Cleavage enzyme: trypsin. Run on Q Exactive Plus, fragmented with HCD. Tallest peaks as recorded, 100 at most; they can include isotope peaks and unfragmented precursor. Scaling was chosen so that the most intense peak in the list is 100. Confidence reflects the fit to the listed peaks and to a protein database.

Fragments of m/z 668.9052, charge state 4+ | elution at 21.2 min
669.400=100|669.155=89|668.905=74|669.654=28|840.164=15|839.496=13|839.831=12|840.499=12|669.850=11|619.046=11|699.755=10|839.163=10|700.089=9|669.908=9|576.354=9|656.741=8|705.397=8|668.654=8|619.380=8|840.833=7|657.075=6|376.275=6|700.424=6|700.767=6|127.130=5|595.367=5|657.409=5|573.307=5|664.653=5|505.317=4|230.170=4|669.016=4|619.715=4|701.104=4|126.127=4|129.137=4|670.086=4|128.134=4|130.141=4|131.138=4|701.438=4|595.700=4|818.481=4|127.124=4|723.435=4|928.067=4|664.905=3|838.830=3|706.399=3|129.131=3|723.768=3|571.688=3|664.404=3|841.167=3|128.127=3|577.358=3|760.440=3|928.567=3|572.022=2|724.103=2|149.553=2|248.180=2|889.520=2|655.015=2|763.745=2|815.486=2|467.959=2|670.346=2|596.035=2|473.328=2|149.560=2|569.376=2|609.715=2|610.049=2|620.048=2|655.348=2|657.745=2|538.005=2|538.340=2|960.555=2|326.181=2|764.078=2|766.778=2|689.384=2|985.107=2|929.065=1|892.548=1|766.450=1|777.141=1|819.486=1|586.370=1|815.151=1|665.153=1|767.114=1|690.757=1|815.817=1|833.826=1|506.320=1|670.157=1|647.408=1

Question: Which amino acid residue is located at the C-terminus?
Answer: K, that is, lysine.

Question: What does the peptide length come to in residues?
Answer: Peptide length = 16 residues.

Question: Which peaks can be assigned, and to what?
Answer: 126.127 = tag reporter; 127.124 = tag reporter; 127.130 = tag reporter; 128.127 = tag reporter; 128.134 = tag reporter; 129.131 = tag reporter; 129.137 = tag reporter; 130.141 = tag reporter; 131.138 = tag reporter; 230.170 = whole tag; 376.275 = y1; 467.959 = b6 3+; 505.317 = y2; 506.320 = y2 13C; 538.005 = b8 3+; 538.340 = b8 3+ 13C; 571.688 = b9 3+; 572.022 = b9 3+ 13C; 573.307 = b3; 576.354 = y3; 577.358 = y3 13C; 595.367 = b10 3+; 595.700 = b10 3+ 13C; 596.035 = b10 3+ 13C2; 619.046 = b11 3+; 619.380 = b11 3+ 13C; 619.715 = b11 3+ 13C2; 620.048 = b11 3+ 13C3; 656.741 = b12 3+; 657.075 = b12 3+ 13C; 657.409 = b12 3+ 13C2; 657.745 = b12 3+ 13C3; 664.404 = precursor-H2O 4+; 664.653 = precursor-NH3 4+; 664.905 = precursor-NH3 4+ 13C; 665.153 = precursor-NH3 4+ 13C2; 668.905 = precursor 4+; 669.155 = precursor 4+ 13C; 669.400 = precursor 4+ 13C2; 669.654 = precursor 4+ 13C3; 699.755 = b13 3+; 700.089 = b13 3+ 13C; 700.424 = b13 3+ 13C2; 700.767 = y13 3+; 701.104 = y13 3+ 13C; 701.438 = y13 3+ 13C2; 705.397 = y4; 706.399 = y4 13C; 723.435 = b14 3+; 723.768 = b14 3+ 13C; 724.103 = b14 3+ 13C2; 766.450 = b15 3+; 766.778 = b15 3+ 13C; 767.114 = b15 3+ 13C2; 818.481 = y5; 819.486 = y5 13C; 889.520 = y6; 892.548 = b10 2+; 928.067 = b11 2+; 928.567 = b11 2+ 13C; 929.065 = b11 2+ 13C2; 960.555 = y7

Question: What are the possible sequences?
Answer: (+229.16)-DIDNK(+229.16)K(+229.16)PITAALEAEK(+229.16) (very strong)

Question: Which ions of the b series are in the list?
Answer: b3, b6, b8, b9, b10, b11, b12, b13, b14 and b15.

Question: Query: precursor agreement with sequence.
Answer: From the calculated m/z, 668.9056, an error of -0.5 ppm follows.

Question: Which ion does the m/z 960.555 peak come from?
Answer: Ion: y7. m/z: 960.555. Corresponds to the last 7 residues (AALEAEK), charge 1+.